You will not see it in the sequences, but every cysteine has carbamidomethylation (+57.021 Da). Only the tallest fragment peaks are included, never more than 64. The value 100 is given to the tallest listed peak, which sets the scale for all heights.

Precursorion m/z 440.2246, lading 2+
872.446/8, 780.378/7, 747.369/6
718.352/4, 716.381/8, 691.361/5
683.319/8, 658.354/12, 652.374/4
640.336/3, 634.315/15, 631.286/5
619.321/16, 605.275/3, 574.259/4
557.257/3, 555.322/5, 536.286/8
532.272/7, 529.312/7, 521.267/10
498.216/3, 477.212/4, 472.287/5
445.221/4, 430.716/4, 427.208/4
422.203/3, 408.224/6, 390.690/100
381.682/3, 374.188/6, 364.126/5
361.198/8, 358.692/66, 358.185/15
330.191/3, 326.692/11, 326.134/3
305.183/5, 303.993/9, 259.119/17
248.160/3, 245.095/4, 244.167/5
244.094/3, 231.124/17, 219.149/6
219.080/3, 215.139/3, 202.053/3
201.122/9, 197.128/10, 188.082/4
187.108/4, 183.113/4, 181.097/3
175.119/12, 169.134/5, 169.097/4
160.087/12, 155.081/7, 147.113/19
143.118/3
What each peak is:
| m/z | ion |
|---|---|
| 175.12 | y1 +R |
| 536.29 | y4 +M[+15.9949]TL |
| 683.32 | y5 +M[+15.9949] |
| 780.38 | y6 +P |
| 390.69 | y6++ |
| 197.13 | b2 +VP |
| 472.29 | y4-CH4SO |
| 619.32 | y5-CH4SO |
| 358.69 | y6-CH4SO++ |
| 381.68 | y6-H2O++ |
| 169.13 | a2 |
| 408.22 | precursor-CH4SO++ |
Possible peptides:
1) VPM[+15.9949]M[+15.9949]TLR 0.98
Backbone bonds with an ion: 4 of 6 | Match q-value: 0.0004 | Protein match: Endopin 2C (Q32T06) | Residues: 235-241 | Neutral mass: 878.435 Da

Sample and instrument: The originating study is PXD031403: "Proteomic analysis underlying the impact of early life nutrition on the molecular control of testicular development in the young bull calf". This one is from Bos taurus. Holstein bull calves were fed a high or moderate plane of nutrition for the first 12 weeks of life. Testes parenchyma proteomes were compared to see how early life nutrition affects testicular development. Experimental condition: material: testes parenchyma. The enzyme used for digestion was trypsin. MS/MS on Q Exactive, fragmentation by HCD.